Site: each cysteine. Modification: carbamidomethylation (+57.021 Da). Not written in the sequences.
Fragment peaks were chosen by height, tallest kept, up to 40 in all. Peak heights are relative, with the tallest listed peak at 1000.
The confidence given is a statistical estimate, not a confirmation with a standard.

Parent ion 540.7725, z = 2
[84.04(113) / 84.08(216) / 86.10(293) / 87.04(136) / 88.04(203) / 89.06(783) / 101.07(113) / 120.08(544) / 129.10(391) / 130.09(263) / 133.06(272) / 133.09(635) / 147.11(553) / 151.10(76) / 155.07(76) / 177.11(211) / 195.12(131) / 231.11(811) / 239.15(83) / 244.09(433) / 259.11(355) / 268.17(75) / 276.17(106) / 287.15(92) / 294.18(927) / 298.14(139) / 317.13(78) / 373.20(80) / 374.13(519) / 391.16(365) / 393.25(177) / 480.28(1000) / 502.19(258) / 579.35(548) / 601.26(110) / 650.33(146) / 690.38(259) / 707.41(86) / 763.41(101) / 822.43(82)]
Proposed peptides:
#1 [Gln->pyro-Glu]-QFDQVSVFK (almost certain)
Mods: cyclisation to pyroglutamate on the N-terminus
Calculated mass: 1079.5288 Da
Mass error: +1.6 ppm
Intensity explained: 71%
Backbone bonds with an ion: 7 of 8
Source protein: Zinc finger MYM-type protein 4 (ZMYM4, Q5VZL5)
Protein's organism: Homo sapiens
Peak annotations: a1 = 84.04; K-NH3 immonium = 84.08; D immonium = 88.04; Q immonium = 101.07; F immonium = 120.08; y1-H2O = 129.10; y1-NH3 = 130.09; y1 = 147.11; a2 = 231.11; internal DQ = 244.09; b2 = 259.11; y2-H2O = 276.17; y2 = 294.18; b3 = 374.13; internal FDQ = 391.16; y3 = 393.25; y4 = 480.28; b4 = 502.19; y5 = 579.35; b5 = 601.26; y6-NH3 = 690.38; y6 = 707.41; y7 = 822.43

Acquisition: In terms of species, the sample is from Homo sapiens. Conditions of this sample: strain: U2OS; treatment: untreated; time: 0 h; extract: His10-SUMO-2 conjugate purification (denaturing). Enzyme: trypsin. For these spectra the fragmentation method was HCD.